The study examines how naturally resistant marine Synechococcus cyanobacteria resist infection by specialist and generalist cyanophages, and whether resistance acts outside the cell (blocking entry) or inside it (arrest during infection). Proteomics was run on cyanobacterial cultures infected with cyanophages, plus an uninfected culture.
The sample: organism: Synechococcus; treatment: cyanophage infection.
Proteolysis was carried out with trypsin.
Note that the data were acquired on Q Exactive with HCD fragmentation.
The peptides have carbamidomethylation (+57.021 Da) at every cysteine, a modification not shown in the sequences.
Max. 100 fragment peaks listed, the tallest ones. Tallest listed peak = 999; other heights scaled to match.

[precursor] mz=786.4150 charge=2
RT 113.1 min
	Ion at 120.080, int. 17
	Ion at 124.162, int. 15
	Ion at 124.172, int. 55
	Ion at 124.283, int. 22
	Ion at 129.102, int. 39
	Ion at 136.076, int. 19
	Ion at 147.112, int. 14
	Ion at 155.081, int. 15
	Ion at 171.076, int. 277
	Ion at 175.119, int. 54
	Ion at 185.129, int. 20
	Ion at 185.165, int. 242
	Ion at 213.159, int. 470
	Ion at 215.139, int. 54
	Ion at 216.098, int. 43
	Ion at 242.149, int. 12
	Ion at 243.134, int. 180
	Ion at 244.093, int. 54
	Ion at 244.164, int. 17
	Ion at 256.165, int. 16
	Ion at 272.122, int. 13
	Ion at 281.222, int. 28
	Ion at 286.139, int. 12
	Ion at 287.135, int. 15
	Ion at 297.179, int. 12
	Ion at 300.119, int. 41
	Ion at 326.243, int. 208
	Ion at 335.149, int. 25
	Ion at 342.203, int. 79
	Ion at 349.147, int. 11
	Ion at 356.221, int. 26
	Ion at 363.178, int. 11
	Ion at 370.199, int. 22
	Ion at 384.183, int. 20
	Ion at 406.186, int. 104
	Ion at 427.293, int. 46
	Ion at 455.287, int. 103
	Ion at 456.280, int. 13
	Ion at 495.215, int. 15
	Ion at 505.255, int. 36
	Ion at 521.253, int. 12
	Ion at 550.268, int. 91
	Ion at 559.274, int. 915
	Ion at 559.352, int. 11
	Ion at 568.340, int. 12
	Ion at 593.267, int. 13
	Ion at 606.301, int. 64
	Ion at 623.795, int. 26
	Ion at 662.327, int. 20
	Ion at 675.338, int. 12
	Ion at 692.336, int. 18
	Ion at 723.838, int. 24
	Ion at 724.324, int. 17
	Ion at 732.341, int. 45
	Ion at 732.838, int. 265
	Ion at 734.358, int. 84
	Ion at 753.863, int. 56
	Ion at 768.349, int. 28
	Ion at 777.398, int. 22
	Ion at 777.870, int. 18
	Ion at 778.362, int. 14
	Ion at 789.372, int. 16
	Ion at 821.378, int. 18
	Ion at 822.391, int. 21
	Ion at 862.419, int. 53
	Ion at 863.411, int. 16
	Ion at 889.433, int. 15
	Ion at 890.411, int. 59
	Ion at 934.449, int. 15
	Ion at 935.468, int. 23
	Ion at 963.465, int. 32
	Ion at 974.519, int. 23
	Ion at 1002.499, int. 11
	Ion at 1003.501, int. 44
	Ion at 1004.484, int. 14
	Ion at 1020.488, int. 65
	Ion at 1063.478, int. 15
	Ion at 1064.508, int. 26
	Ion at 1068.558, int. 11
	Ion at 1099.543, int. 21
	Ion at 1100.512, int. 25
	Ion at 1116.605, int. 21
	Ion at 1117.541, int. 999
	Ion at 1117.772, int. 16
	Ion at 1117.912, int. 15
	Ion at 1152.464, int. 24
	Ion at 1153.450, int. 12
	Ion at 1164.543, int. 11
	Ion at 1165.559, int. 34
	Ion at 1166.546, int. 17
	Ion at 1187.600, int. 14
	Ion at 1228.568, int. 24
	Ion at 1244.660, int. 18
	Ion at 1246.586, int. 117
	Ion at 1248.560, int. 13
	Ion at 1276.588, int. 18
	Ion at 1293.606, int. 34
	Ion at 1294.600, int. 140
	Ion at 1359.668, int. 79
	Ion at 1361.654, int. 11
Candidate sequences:
#1 LVLEPGTQQTVACR (prob. 0.99)
Modified residues: only the fixed ones
Chemical formula: C66H114N20O22S
Calculated mass: 1570.8137 Da
Matched intensity: 66%
Bond coverage: 12 of 13
Observed mass: 1570.815 Da
Fragment annotation: internal-PG at 155.081 | y1 at 175.119 | a2 at 185.165 | b2 at 213.159 | internal-LE-CO at 215.139 | internal-LE at 243.134 | internal-GTQ at 287.135 | b3 at 326.243 | y2 at 335.149 | internal-VLE at 342.203 | y3 at 406.186 | a4 at 427.293 | b4 at 455.287 | y4 at 505.255 | y10-H2O++ at 550.268 | y10++ at 559.274 | y5 at 606.301 | y11++ at 623.795 | y6 at 734.358 | y7 at 862.419 | y8 at 963.465 | y9 at 1020.488 | y10-NH3 at 1100.512 | y10 at 1117.541 | y11-H2O at 1228.568 | y11 at 1246.586 | y12 at 1359.668